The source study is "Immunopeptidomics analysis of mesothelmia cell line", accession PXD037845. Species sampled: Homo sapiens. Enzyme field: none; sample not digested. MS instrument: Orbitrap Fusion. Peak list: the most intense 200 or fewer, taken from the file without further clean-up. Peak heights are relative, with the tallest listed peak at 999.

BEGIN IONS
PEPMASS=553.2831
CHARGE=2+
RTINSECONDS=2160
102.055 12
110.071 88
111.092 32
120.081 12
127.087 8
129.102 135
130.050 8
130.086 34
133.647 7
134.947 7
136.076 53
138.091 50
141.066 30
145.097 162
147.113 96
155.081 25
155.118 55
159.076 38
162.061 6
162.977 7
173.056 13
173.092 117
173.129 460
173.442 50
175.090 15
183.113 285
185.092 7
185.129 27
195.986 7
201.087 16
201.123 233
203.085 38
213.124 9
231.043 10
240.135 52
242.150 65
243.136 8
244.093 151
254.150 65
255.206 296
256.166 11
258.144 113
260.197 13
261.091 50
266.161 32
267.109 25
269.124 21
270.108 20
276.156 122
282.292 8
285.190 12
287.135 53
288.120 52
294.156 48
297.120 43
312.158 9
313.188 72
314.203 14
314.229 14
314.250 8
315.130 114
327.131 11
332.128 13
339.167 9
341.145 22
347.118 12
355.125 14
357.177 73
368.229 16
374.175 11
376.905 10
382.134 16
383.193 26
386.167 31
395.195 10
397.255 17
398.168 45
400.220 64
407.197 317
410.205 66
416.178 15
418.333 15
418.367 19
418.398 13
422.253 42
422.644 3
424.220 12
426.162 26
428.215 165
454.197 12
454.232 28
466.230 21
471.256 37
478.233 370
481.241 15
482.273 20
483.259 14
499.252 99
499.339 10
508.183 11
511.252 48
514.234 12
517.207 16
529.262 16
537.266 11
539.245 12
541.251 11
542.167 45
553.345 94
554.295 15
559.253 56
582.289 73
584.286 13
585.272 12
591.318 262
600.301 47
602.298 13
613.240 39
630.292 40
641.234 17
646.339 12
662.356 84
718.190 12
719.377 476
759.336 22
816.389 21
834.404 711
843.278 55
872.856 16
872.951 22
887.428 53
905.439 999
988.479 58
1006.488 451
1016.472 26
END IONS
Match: VTADGALAMEK
Assignment confidence: almost certain, 99%
PTMs: none
Chemical formula: C46H80N12O17S
Calculated mass: 1104.5485 Da
Precursor mass error: +2.8 ppm
Bonds covered: 10 of 10
Protein match: Laminin subunit gamma-2 (LAMC2, Q13753)
Residues: 1034-1044
Observed mass: 1104.552 Da
Order not fixed by the main ion series: none
Assignments: y1 147.113 | y2 276.156 | y3 407.197 | y4 478.233 | y5 591.318 | y6 662.356 | y7 719.377 | y8 834.404 | y9 905.439 | y10 1006.488 | b2 201.123 | y1-H2O 129.102 | y1-NH3 130.086 | y2-H2O 258.144 | y8-H2O 816.389 | y9-H2O 887.428 | y10-H2O 988.479 | b2-H2O 183.113 | b3-H2O 254.150 | a2 173.129 | int(TA-CO) 145.097 | int(TA-H2O) 155.081 | int(DG) 173.056 | int(TA) 173.092 | int(AM-CO) 175.090 | int(AL) 185.129 | int(AM) 203.085 | int(GAL) 242.150 | int(ADG) 244.093 | int(ALA) 256.166 | int(ME) 261.091 | int(TAD-H2O) 270.108 | int(TAD) 288.120 | int(GALA) 313.188 | int(ADGA) 315.130 | int(AME) 332.128 | int(DGAL) 357.177 | Imm-E 102.055